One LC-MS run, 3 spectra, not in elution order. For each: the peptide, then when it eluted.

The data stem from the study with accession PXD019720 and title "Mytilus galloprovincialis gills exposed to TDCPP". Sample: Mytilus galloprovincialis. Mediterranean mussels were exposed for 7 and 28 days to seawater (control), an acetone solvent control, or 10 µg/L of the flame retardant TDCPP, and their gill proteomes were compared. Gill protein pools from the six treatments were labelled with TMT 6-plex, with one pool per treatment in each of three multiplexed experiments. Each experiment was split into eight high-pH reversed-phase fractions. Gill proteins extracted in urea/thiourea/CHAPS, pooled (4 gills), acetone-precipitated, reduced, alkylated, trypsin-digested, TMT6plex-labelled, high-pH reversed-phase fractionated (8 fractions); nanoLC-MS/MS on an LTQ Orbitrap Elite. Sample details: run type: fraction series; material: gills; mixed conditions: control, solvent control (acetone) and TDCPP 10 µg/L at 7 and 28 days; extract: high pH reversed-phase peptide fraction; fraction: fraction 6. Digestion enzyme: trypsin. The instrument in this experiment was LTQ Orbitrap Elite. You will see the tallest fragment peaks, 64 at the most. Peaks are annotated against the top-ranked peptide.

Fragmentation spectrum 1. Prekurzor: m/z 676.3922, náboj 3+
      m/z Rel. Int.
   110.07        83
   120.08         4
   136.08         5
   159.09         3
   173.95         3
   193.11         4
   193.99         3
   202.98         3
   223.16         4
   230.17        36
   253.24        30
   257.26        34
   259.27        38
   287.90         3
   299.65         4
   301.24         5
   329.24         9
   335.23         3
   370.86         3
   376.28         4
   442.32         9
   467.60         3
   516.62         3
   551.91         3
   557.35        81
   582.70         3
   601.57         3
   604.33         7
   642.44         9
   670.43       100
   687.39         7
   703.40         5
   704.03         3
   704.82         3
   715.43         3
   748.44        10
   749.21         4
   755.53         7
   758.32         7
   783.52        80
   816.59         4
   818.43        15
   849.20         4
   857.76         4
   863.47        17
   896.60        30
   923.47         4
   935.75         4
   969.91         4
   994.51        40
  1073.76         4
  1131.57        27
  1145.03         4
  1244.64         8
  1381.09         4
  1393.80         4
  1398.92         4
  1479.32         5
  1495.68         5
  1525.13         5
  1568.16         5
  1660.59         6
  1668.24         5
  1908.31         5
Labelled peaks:
- 748.44: y5
- 863.47: y6
- 994.51: y7
- 1131.57: y8
- 1244.64: y9
- 329.24: b1
- 442.32: b2
- 557.35: b3
- 670.43: b4
- 783.52: b5
- 896.60: b6
- 301.24: a1
- 642.44: a4
- 755.53: a5
- 604.33: int MN(deam)K(tmt)
- 687.39: int N(deam)K(tmt)VD
- 703.40: int MN(deam)K(tmt)V
- 110.07: H immonium
- 230.17: tag ion
Peptide call: (tmt)-VIDLLLHMN(deam)K(tmt)VDSA
Certainty: 0.99
Retention time: 196.9 min

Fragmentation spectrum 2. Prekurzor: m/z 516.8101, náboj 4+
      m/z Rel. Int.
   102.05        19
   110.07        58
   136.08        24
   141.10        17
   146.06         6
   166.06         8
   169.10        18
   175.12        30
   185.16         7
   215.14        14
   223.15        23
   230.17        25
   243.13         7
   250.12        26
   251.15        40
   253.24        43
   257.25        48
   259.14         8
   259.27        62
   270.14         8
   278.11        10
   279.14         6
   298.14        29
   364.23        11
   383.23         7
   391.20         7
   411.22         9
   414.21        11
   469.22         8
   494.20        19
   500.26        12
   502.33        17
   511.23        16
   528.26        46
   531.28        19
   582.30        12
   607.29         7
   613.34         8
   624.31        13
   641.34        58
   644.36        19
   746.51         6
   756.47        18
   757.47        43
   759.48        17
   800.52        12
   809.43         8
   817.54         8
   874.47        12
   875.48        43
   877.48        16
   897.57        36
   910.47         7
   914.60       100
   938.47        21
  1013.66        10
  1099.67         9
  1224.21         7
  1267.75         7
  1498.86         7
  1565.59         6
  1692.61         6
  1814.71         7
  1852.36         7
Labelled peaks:
- 175.12: y1
- 746.51: y4
- 817.54: y5
- 914.60: y6
- 1013.66: y7
- 278.11: b2
- 391.20: b3
- 528.26: b4
- 641.34: b5
- 809.43: b7
- 938.47: b8
- 800.52: y5-17
- 897.57: y6-17
- 511.23: b4-17
- 624.31: b5-17
- 250.12: a2
- 500.26: a4
- 613.34: a5
- 910.47: a8
- 270.14: int PAT
- 298.14: int PAE
- 364.23: int LHL
- 383.23: int PATL
- 411.22: int LPAE
- 414.21: int YLH
- 102.05: E immonium
- 110.07: H immonium
- 136.08: Y immonium
- 230.17: tag ion
Peptide call: NYLHLPAEIVPATLK(tmt)R
Certainty: 0.99
Retention time: 127.9 min

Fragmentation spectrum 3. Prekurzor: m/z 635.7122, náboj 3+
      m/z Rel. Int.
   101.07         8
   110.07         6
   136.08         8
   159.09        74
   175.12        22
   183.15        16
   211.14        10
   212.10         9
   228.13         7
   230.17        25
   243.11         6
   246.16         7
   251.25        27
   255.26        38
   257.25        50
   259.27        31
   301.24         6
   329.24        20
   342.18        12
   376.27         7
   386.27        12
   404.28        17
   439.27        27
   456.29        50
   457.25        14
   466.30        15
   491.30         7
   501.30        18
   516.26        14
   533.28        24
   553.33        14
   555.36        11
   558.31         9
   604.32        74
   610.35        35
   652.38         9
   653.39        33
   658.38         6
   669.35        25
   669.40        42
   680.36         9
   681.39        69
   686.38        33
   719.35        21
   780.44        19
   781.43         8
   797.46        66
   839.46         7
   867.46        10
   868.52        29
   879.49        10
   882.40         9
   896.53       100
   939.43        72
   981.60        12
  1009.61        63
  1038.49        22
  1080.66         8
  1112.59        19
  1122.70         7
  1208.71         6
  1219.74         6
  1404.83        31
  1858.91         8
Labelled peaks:
- 175.12: y1
- 246.16: y2
- 456.29: y4
- 555.36: y5
- 669.40: y6
- 797.46: y7
- 1122.70: y10
- 1219.74: y11
- 1404.83: y13
- 386.27: b1
- 501.30: b2
- 558.31: b3
- 686.38: b4
- 439.27: y4-17
- 652.38: y6-17
- 780.44: y7-17
- 669.35: b4-17
- 879.49: b6-17
- 610.35: b9-17(2+)
- 658.38: a4
- 183.15: int PL-28
- 211.14: int PL
- 228.13: int VQ
- 243.11: int QN
- 342.18: int VQN
- 101.07: Q immonium
- 230.17: tag ion
Peptide call: (tmt)-RN(deam)GQPLLVQNVPIAR
Certainty: 0.99
Retention time: 110.5 min